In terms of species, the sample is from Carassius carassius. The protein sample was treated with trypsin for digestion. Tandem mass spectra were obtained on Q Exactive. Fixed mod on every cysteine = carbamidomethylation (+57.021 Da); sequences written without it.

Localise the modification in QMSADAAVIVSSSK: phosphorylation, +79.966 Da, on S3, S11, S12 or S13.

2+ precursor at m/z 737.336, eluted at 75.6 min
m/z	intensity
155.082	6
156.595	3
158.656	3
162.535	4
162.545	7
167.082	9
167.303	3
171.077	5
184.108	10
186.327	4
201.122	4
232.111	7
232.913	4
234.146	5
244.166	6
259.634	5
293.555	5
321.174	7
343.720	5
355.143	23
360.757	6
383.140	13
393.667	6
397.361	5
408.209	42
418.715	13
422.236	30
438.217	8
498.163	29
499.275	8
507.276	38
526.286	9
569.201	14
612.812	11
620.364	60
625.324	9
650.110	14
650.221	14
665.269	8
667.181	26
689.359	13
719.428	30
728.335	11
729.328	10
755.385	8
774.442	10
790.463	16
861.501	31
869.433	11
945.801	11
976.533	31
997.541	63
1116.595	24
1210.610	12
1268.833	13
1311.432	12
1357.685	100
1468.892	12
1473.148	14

Position of the modification: S3. Written out: QMS[+79.9663]ADAAVIVSSSK. Evidence: y4 at 408.209, y5 at 507.276 and y6 at 620.364. Fits S3. Does not fit S11. S3, not S12, is consistent with y4 at 408.209, y5 at 507.276 and y6 at 620.364. Agreement with y4 at 408.209, y5 at 507.276 and y6 at 620.364 is found for S3 but not for S13.

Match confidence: 99%
Peak annotations:
y2 234.146
y3 321.174
y4 408.209
y5 507.276
y6 620.364
y7 719.428
y8 790.463
y9 861.501
y10 976.533
y12-98 1116.595
b6-17 667.181
a2 232.111
precursor-18^2+ 728.335